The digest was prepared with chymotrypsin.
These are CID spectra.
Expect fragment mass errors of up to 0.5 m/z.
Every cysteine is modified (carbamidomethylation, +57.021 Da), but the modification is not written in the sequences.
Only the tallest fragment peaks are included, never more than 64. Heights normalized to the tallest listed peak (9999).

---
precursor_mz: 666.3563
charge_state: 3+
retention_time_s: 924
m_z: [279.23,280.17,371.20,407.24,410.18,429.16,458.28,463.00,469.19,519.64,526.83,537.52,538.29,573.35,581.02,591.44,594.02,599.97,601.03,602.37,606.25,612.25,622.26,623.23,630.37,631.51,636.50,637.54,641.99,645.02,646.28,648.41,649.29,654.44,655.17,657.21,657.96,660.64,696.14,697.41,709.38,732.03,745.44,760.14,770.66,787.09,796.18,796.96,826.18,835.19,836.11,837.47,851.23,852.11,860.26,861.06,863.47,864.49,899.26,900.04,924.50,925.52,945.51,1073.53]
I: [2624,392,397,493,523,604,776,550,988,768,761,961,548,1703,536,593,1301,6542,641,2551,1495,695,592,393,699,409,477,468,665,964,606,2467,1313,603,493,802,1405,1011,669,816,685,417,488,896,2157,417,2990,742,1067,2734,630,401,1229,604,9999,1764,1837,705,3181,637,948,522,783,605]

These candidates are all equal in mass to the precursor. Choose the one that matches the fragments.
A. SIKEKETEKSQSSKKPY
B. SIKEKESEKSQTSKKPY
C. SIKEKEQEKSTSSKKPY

It is A, SIKEKETEKSQSSKKPY.

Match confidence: 99%
Peak assignments: {"b15^2": 860.26, "y15^3": 599.97, "y15^2": 899.26, "b14^2": 796.18, "y14^2": 835.19, "y2": 279.23, "y13^2": 770.66, "b16^3": 606.25, "b15-H2O^2": 851.23, "parent-H2O^3": 660.64, "b11^2": 645.02, "b9^2": 537.52, "y8": 924.50, "b6-H2O or y12-H2O^2": 697.41, "b8": 945.51, "b4": 458.28, "y9^2": 526.83, "y6": 709.38, "y11^2": 641.99, "b9": 1073.53, "y10^2": 591.44, "y5": 622.26, "y8^2": 463.00, "b10^2": 581.02, "y8+i": 925.52, "y3": 407.24, "b13^2": 732.03, "y7": 837.47}